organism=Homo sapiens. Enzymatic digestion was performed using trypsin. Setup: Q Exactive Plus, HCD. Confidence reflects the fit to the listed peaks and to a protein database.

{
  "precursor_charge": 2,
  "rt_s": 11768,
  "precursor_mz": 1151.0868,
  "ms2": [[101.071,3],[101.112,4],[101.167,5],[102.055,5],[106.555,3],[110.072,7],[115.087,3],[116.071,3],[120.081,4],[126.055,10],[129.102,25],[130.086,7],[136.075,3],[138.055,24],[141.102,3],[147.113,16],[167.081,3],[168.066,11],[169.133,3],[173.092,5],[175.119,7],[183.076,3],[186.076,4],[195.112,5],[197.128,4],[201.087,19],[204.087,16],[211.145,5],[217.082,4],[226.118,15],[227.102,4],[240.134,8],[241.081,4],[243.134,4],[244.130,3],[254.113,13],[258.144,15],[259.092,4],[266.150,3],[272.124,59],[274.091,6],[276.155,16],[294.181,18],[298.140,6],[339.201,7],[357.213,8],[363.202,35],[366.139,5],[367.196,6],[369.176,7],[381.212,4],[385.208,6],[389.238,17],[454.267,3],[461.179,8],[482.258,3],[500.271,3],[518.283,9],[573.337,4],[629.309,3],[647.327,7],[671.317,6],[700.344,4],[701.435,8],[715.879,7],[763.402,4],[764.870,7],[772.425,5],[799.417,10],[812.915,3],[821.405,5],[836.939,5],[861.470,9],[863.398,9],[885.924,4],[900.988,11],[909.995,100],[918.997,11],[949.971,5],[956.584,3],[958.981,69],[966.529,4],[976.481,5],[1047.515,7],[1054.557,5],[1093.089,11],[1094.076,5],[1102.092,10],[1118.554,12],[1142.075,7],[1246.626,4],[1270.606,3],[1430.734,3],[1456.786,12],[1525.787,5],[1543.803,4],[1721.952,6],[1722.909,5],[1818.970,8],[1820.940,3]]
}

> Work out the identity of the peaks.
  147.113 y1
  276.155 y2
  389.238 y3
  518.283 y4
  647.327 y5
  863.398 y7
  976.481 y8
  1047.515 y9
  1118.554 y10
  1456.786 y13
  958.981 y17^2
  201.087 b2
  272.124 b3
  385.208 b4
  482.258 b5
  1525.787 b15
  763.402 b15^2
  129.102 y1-18
  130.086 y1-17
  258.144 y2-18
  500.271 y4-18
  629.309 y5-18
  861.470 y16-98^2
  1818.970 y17-98
  909.995 y17-98^2
  949.971 y17-18^2
  966.529 y18-98^2
  183.076 b2-18
  254.113 b3-18
  367.196 b4-18
  102.055 a1
  173.092 a2
  244.130 a3
  357.213 a4
  454.267 a5
  1102.092 precursor-98^2
  1142.075 precursor-18^2
  169.133 int PV-28
  195.112 int PP
  197.128 int PV
  211.145 int LP
  217.082 int SE
  241.081 int EE-18
  243.134 int EL
  259.092 int EE
  294.181 int PPV
  461.179 int PPVS(+79.97)
  671.317 int PPVS(+79.97)PL

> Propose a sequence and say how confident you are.
1) EAALPPVS(+79.97)PLKAALSEEELEK	high, 99%